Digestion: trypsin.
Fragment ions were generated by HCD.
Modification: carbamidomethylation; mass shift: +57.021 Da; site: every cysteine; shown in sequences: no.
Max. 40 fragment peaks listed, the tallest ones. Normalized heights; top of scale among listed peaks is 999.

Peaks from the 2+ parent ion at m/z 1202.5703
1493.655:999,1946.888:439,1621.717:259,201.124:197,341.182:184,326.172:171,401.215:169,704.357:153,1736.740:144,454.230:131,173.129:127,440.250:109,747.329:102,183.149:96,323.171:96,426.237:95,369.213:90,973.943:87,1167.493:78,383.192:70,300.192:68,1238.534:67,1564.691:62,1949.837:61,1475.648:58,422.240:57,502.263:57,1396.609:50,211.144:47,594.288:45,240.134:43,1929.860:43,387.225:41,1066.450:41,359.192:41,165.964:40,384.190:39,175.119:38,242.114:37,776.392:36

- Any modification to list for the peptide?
  No, none to report.

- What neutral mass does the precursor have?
  Mass (neutral) 2403.126 Da, computed as (m/z − 1.00728) × 2.

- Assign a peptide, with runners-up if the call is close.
  TVVSAPIDGAPGTATCSDTTTPER
Reliability: 99%
Lower-ranked matches: none in contention

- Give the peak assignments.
  - 173.13: a2
- 175.12: y1
- 183.15: int(PI-CO)
- 201.12: b2
- 211.14: int(PI)
- 300.19: b3
- 326.17: int(PID)
- 369.21: b4-H2O
- 383.19: int(PIDG)
- 384.19: y3-NH3
- 387.23: b4
- 401.22: y3
- 440.25: b5-H2O
- 454.23: int(PIDGA)
- 502.26: y4
- 704.36: y6
- 747.33: y14^2
- 973.94: y19^2
- 1066.45: y9
- 1167.49: y10
- 1238.53: y11
- 1396.61: y13
- 1475.65: y14-H2O
- 1493.66: y14
- 1564.69: y15
- 1621.72: y16
- 1736.74: y17
- 1929.86: y19-NH3
- 1946.89: y19

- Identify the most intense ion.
  m/z 1493.655, ion y14, the last 14 residues (PGTATCSDTTTPER), charge 1+.

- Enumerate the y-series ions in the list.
  y1, y3, y4, y6, y9, y10, y11, y13, y14, y15, y16, y17 and y19.

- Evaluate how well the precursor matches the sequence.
  The calculated value is m/z 1202.5685, and the resulting error is +1.5 ppm.

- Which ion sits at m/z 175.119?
  Ion y1 is the peak at m/z 175.119: the last residue (R), charge 1+.